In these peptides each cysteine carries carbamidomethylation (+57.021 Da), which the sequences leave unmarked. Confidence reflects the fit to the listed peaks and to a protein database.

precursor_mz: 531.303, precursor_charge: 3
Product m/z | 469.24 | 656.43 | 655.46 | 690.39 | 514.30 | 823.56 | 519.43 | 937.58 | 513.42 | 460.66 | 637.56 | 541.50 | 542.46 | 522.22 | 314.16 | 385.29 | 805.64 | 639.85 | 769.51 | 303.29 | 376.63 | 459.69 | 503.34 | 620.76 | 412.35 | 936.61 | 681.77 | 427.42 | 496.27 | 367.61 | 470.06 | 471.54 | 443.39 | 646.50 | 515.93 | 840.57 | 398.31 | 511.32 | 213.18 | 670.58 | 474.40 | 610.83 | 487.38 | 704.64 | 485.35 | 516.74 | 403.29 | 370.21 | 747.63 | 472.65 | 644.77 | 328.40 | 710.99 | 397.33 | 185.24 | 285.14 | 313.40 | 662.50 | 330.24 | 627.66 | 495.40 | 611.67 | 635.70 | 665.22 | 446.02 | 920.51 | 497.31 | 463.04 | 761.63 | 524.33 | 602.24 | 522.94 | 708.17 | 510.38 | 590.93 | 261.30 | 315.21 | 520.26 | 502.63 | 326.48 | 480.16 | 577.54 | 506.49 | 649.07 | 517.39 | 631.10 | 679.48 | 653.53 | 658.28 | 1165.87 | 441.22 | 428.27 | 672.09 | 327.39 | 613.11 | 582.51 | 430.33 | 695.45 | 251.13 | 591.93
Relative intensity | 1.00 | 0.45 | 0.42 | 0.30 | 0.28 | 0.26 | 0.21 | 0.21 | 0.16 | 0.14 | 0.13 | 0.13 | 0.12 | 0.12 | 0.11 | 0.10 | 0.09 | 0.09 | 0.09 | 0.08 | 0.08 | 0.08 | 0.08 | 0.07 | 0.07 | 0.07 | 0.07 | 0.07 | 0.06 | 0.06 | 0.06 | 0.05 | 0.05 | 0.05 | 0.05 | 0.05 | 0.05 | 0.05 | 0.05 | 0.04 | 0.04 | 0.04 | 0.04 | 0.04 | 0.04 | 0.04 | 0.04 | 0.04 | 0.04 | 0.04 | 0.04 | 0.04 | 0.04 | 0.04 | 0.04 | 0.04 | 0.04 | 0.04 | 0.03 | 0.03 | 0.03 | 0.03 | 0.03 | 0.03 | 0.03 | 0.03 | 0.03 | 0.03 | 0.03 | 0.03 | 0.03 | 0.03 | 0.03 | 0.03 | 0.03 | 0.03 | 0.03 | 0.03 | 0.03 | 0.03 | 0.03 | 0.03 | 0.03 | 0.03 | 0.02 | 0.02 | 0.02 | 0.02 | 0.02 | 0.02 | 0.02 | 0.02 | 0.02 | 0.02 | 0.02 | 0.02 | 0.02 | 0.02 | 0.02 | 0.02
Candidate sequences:
1) VLTDILPAIDNIER[Label:13C(6)15N(4)]: very high
Modifications: a heavy SILAC label on R14 | Elemental formula: C64[13C]6H120N14[15N]4O23 | Backbone bonds with an ion: 9 of 13 | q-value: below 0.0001 | From protein: Protein GrpE (grpE, A6QHC4) | Organism: Staphylococcus aureus
Labelled peaks:
mz,ion
469.24,y(8)++ or b(9)++
656.43,y(5)
655.46,b(6)
690.39,y(12)++
514.30,a(5)
823.56,b(8)
937.58,y(8)
637.56,b(6)-H2O
541.50,y(4)
314.16,y(2)
385.29,y(6)++
805.64,b(8)-H2O
639.85,y(11)++ or b(12)++
769.51,y(6)
376.63,b(7)++
936.61,b(9)
427.42,y(3)
840.57,y(7)
213.18,b(2)
428.27,y(3) iso1
582.51,y(10)++

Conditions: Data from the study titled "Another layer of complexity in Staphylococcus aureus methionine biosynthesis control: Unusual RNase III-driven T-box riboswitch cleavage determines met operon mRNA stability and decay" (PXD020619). The biological source of the sample is Staphylococcus aureus subsp. aureus str. Newman. Digest: trypsin. Fragmentation = CID. Expect fragment mass errors of up to 0.5 m/z.